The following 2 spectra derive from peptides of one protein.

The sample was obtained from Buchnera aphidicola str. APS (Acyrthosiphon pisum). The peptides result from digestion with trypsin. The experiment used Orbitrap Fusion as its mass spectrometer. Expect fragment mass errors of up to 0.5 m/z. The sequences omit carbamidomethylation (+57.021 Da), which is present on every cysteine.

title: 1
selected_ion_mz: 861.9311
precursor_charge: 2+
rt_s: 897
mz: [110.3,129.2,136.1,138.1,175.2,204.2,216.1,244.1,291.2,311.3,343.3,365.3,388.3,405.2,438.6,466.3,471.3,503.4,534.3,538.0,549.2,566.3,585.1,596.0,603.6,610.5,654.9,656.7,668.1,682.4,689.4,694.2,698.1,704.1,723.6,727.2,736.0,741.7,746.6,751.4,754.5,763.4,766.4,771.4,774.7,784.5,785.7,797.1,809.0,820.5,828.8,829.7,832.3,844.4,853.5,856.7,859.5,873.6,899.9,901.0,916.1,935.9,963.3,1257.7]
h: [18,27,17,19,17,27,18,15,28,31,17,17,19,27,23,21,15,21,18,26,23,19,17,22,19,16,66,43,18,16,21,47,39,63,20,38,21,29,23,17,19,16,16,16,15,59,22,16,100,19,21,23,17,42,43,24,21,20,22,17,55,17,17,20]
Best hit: SKIHNFYSNQVNSGK [firm]
Peak identities: 129.2: y1-H2O | 136.1: imm Y | 204.2: y2 | 216.1: b2 | 291.2: y3 | 311.3: b3-H2O | 405.2: y4 | 466.3: b4 | 610.5: b10++ | 698.1: y12++ | 754.5: y13++ | 1257.7: y11

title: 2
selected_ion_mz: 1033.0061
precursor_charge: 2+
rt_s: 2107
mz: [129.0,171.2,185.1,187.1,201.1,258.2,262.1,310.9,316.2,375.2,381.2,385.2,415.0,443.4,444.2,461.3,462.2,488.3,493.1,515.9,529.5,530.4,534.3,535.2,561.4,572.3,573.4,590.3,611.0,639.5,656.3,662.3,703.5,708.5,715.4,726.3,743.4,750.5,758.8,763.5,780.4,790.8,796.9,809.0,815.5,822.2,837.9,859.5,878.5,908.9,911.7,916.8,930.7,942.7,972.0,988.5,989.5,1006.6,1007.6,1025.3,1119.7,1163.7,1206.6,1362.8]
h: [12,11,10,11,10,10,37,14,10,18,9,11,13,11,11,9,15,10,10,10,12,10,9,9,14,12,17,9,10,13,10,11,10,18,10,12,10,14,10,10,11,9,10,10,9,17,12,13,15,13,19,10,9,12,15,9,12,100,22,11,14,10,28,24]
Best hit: NM[Oxidation]LSQLGVSIPSNTNMNTK [firm]
Peak identities: 262.1: b2 | 375.2: b3 | 462.2: b4 | 572.3: b5-H2O | 573.4: b5-NH3 | 590.3: b5 | 703.5: b6 | 708.5: y6 | 743.4: b7-NH3 | 859.5: b8 | 988.5: y9-H2O | 989.5: y9-NH3 | 1006.6: y9 | 1007.6: y9 isotope | 1119.7: y10 | 1206.6: y11 | 1362.8: y13

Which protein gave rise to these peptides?
Flagellar P-ring protein (flgI, P57426).

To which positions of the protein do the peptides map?
NMLSQLGVSIPSNTNMNTK (70-88), SKIHNFYSNQVNSGK (157-171).

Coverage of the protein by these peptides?
They account for 34 of the protein's 372 residues (9%).